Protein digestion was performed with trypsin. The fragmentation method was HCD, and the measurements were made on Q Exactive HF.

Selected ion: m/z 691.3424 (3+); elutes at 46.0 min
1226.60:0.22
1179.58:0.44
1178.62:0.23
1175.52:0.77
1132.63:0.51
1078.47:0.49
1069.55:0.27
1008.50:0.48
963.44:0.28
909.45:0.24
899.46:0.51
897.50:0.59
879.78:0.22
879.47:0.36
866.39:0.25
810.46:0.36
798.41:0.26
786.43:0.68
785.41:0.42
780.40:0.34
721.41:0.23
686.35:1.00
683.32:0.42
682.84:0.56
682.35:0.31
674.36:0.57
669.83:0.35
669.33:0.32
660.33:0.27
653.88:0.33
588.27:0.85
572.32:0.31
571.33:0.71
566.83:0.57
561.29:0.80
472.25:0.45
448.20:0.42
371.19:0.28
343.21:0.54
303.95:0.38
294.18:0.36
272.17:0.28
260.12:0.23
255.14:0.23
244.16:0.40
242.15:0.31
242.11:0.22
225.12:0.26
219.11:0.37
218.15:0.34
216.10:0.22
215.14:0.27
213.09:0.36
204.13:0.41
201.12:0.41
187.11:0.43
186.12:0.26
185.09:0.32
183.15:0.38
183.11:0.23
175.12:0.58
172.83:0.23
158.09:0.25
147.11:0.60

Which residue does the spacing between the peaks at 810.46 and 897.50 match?
A residue mass of 87.03, that of serine (S), matches the observed gap of 87.04.

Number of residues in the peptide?
Residue count: 19.

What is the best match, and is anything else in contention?
LKGEPLTASPDC[Carbamidomethyl]EIIEDGK
Certainty: confident

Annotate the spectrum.
588.27 y10++
561.29 y5
1175.52 y10
147.11 y1
897.50 b9
674.36 y6
1078.47 y9
187.11 y2-NH3
785.41 y7-H2O
448.20 y4
204.13 y2
810.46 b8
963.44 y8
186.12 y2-H2O
721.41 b7-H2O
260.12 int(TAS)
242.11 int(TAS-H2O)

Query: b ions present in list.
b8 and b9.

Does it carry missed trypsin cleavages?
1: after K2.

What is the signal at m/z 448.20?
It is y4 at m/z 448.20: the last 4 residues (EDGK), charge 1+.

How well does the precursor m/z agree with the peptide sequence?
The theoretical m/z is 691.3454, which gives an error of -4.3 ppm.